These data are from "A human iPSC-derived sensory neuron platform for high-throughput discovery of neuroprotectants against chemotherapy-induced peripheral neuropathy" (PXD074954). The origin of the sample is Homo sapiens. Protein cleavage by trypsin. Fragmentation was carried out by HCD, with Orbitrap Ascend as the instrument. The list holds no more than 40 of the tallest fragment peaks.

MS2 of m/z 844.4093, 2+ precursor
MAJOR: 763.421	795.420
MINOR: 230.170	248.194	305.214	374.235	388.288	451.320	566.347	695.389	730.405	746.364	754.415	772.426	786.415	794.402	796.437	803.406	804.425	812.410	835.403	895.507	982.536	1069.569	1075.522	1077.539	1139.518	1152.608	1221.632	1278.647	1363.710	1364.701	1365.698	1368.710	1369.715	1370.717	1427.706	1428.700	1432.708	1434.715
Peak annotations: 451.320 (y1), 566.347 (y2), 695.389 (y3), 796.437 (y4), 895.507 (y5), 982.536 (y6), 1069.569 (y7), 1152.608 (y8-CH4SO), 794.402 (b5-H3PO4), 1139.518 (b8-H3PO4), 795.420 (prec-H3PO4²⁺), 812.410 (prec-CH4SO²⁺), 835.403 (prec-H2O²⁺), 305.214 (cleaved tag)
Peptide call: (+304.21)-S(+79.97)M(+15.99)SSVTEDK(+304.21) (99%)
Modified residues: a TMTpro tag on the N-terminus, phosphorylation on S1, oxidation on M2 and a TMTpro tag on K9
Elemental formula: C54[13C]14H117N12[15N]4O28PS
Monoisotopic mass: 1686.8033 Da
Error: +0.5 ppm
Matched intensity: 43%
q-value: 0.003
From protein: Krev interaction trapped protein 1 (KRIT1, O00522)
Protein positions: 274-282
Stretches of unproven order: S1-M2